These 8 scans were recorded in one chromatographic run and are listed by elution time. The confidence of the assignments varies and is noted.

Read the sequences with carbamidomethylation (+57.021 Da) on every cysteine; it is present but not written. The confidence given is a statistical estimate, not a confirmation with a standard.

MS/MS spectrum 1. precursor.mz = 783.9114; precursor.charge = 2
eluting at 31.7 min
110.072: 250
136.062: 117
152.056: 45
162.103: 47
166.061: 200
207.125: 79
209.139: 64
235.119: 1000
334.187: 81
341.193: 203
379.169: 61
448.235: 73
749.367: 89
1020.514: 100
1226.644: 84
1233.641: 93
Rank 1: PHVNVGTIGHVDHGK
Conf.: 90%
Calculated monoisotopic mass: 1565.8063 Da
Cleavages seen: 6 of 14
Order taken from the database: P1-H2, G6-I8, G9-D12, H13-K15
Fragment assignments: 341.193 -> y3 +HGK, 749.367 -> y7, 1020.514 -> y10 +GTI, 1233.641 -> y12 +NV, 235.119 -> b2 +PH, 334.187 -> b3 +V, 448.235 -> b4 +N, 1226.644 -> b12, 207.125 -> a2, 110.072 -> imm H

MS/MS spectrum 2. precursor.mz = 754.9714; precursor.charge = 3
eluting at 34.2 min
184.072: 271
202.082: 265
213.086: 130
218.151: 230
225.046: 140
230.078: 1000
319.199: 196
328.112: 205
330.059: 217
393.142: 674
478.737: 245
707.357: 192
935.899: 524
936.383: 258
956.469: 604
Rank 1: NDYPDDY[Phospho]SEKHEEELTAK
Conf.: 55%
Lower-ranked matches: NDYPDDYS[Phospho]EKHEEELTAK (30%)
Fragment assignments, taking the likeliest candidate: 218.151 -> y2 +AK, 319.199 -> y3 +T, 956.469 -> y8, 478.737 -> y8^2, 935.899 -> y15^2, 230.078 -> b2 +ND, 393.142 -> b3 +Y, 202.082 -> a2, 213.086 -> PD internal, 328.112 -> PDD internal

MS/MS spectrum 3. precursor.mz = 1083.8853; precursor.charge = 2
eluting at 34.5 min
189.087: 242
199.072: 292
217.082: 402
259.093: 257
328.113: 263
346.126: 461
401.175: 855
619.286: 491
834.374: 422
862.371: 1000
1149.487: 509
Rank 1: REDFANETADDSEAGDS[Phospho]EE
Conf.: 65%
Lower-ranked matches: REDFANETADDS[Phospho]EAGDSEE (25%)
Fragment assignments, taking the likeliest candidate: 401.175 -> b3 +RED, 619.286 -> b5 +FA, 862.371 -> b7 +NE, 1149.487 -> b10 +TAD, 259.093 -> y2-H2O, 346.126 -> y3-H3PO4, 834.374 -> a7, 189.087 -> SE-CO internal, 199.072 -> SE-H2O internal, 217.082 -> SE internal

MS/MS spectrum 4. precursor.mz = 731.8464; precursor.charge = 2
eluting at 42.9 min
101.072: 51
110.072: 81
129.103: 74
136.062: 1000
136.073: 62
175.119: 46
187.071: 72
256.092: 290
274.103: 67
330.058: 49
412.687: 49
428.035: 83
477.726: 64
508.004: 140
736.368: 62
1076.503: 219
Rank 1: DASIPQDTVETMR
Conf.: 90%
Calculated monoisotopic mass: 1461.6770 Da
Cleavages seen: 5 of 12
Order taken from the database: D1-A2, P5-D7, T8-M12
Fragment assignments: 175.119 -> y1 +R, 736.368 -> y6, 1076.503 -> y9 +PQD, 187.071 -> b2 +DA, 274.103 -> b3 +S, 256.092 -> b3-H2O, 101.072 -> imm Q

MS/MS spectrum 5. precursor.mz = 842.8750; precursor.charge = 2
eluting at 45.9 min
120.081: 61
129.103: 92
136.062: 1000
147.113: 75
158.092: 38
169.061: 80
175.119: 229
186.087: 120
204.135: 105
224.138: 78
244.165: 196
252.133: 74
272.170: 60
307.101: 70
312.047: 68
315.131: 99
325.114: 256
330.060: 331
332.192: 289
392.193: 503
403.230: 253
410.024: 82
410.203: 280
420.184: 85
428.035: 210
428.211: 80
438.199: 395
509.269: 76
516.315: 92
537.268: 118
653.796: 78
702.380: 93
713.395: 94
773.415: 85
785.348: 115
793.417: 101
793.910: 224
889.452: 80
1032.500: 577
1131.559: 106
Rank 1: EGSS[Phospho]LVGSDAGELAGAGK
Conf.: 65%
Lower-ranked matches: EGS[Phospho]SLVGSDAGELAGAGK (35%)
Fragment assignments, taking the likeliest candidate: 147.113 -> y1 +K, 204.135 -> y2 +G, 332.192 -> y4 +GA, 403.230 -> y5 +A, 516.315 -> y6 +L, 702.380 -> y8 +GE, 773.415 -> y9 +A, 1032.500 -> y12 +GSD, 1131.559 -> y13 +V, 129.103 -> y1-H2O, 169.061 -> b2-H2O, 186.087 -> GAG internal

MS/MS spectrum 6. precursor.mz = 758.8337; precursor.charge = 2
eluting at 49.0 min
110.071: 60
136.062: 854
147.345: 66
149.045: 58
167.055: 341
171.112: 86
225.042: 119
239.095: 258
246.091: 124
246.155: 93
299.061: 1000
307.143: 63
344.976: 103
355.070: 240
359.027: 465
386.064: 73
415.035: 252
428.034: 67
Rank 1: VALCTGDMGFSACK
Conf.: 60%
Fragment assignments: 307.143 -> y2 +CK, 171.112 -> b2 +VA

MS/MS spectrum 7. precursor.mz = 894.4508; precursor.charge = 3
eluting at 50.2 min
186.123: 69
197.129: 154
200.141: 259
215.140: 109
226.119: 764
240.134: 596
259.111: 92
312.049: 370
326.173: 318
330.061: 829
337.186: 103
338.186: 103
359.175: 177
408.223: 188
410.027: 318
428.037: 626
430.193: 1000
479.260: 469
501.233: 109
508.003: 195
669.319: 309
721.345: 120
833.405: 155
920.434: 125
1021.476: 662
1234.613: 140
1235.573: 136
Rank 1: NLMAQPAVTAGGAPSPAPAAPAAPAAPQGE
Conf.: 60%
Fragment assignments: 430.193 -> y4, 501.233 -> y5 +A, 669.319 -> y7 +PA, 359.175 -> b3 +NLM, 200.141 -> a2, 226.119 -> GAP internal, 240.134 -> APA internal, 337.186 -> PAPA internal, 408.223 -> PAPAA internal, 479.260 -> PAAPAA internal

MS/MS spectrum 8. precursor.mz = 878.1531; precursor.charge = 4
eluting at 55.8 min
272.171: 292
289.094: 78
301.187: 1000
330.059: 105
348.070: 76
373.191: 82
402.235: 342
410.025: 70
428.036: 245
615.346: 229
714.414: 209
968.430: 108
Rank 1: VICQGFTGSQGTFHSEQAIAY[Phospho]GTQM[Oxidation]VGGVTPGK
Conf.: 15%
Lower-ranked matches: VICQGFTGSQGTFHSEQAIAYGT[Phospho]QM[Oxidation]VGGVTPGK (15%); VICQGFTGS[Phospho]QGTFHSEQAIAYGTQM[Oxidation]VGGVTPGK (10%); VICQGFTGSQGTFHS[Phospho]EQAIAYGTQM[Oxidation]VGGVTPGK (10%)
Fragment assignments, taking the likeliest candidate: 301.187 -> y3 +PGK, 402.235 -> y4 +T, 615.346 -> y7 +GGV, 714.414 -> y8 +V, 373.191 -> b3 +VIC, 968.430 -> b18^2, 289.094 -> CQ internal

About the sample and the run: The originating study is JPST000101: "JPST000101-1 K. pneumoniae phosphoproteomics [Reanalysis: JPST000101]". This sample is of Klebsiella pneumoniae origin. Phosphoproteomics of bacteria using a phosphopeptide enrichment protocol designed to identify over 1000 phosphopeptides from a single bacterial sample, used to define serine/threonine phosphorylation motifs. Experimental condition: extract: phosphopeptide enrichment. Protease used: trypsin. These spectra were measured on TripleTOF 5600.